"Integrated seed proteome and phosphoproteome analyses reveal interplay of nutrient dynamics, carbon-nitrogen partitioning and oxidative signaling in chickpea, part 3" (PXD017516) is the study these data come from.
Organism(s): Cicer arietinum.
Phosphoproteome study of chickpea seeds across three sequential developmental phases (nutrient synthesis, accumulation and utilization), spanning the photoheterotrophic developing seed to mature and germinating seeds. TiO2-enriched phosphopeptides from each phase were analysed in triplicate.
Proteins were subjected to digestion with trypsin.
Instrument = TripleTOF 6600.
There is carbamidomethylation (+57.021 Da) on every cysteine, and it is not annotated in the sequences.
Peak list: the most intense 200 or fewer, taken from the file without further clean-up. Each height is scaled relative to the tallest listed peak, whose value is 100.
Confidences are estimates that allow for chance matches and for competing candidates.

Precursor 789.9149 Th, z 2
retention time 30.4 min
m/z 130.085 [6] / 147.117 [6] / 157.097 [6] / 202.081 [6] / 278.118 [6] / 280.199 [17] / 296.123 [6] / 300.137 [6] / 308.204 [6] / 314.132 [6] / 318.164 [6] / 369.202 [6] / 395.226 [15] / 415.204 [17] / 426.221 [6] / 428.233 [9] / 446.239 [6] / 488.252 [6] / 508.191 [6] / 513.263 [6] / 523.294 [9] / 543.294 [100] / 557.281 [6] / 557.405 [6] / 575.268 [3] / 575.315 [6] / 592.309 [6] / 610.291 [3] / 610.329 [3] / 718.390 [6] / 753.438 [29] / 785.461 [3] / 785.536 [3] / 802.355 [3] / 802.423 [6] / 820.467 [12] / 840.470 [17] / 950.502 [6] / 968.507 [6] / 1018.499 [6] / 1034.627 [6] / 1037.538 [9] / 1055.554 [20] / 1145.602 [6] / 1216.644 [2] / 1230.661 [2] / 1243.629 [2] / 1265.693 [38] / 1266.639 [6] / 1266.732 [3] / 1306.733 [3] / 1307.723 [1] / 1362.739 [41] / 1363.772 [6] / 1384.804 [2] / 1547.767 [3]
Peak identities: 130.085 y(1)-NH3, 296.123 b(3)-H2O, 300.137 internal-PMA, 314.132 b(3), 395.226 internal-SPPL, 428.233 y(4)-H2O, 446.239 y(4), 513.263 internal-PLSQS, 543.294 y(5), 753.438 y(7), 840.470 y(8), 950.502 y(9)-H2O, 968.507 y(9), 1018.499 b(10)-H2O, 1037.538 y(10)-H2O, 1055.554 y(10), 1230.661 b(12), 1265.693 y(12), 1362.739 y(13)
Best hit: (ac)-SSPPLSQSPLPPMAK, probability 99%
Modified residues: acetylation on the N-terminus
Matched intensity: 62%
Bonds covered: 9 of 14
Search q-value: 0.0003